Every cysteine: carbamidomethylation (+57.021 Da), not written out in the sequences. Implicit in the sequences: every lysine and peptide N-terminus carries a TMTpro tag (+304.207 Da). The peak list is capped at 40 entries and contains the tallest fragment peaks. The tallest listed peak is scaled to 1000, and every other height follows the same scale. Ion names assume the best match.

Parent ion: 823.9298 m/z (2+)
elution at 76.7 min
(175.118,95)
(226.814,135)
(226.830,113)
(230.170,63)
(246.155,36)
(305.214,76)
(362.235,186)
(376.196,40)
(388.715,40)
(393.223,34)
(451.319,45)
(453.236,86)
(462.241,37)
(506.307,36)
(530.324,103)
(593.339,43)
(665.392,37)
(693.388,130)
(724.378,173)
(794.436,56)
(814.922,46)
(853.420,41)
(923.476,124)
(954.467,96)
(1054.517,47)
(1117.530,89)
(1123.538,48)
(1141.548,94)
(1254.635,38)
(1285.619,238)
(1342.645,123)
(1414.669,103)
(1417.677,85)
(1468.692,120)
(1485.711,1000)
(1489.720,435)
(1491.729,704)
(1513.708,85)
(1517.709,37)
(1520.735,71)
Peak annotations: 175.12 y1 +R, 246.16 y2 +A, 393.22 y3 +F, 506.31 y4 +L, 593.34 y5 +S, 724.38 y6 +M, 853.42 y7 +E, 954.47 y8 +T, 1117.53 y9 +Y, 1285.62 y11 +PA, 362.24 b1 +G, 530.32 b3 +PA, 693.39 b4 +Y, 794.44 b5 +T, 923.48 b6 +E, 1054.52 b7 +M, 1141.55 b8 +S, 1254.64 b9 +L, 376.20 y3-NH3, 1123.54 b8-H2O, 665.39 a4, 814.92 parent-H2O++, 305.21 tag ion
Hits:
- GPAYTEMSLFAR (99%)
Calculated mass: 1645.8459 Da
Share of listed intensity explained: 37%
Bonds covered: 10 of 11
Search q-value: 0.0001

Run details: Cleavage enzyme: trypsin. Spectra were acquired on Orbitrap Fusion Lumos.